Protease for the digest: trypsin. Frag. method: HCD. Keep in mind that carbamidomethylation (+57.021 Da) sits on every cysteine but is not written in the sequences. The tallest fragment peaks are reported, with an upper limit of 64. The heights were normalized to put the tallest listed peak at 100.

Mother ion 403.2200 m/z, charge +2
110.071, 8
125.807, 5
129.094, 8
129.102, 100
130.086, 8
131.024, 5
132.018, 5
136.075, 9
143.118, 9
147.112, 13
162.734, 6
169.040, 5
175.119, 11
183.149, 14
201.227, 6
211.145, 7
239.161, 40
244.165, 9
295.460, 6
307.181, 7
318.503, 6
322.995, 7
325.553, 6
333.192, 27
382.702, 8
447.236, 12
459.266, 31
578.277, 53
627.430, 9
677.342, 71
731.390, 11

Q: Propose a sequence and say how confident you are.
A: {"KVMNWK": "90%"}

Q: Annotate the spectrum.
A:
147.112 y1
333.192 y2
447.236 y3
578.277 y4
677.342 y5
129.102 y1-H2O
130.086 y1-NH3
211.145 b2-NH3

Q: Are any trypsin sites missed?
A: Missed cleavage count: 1; located after K1.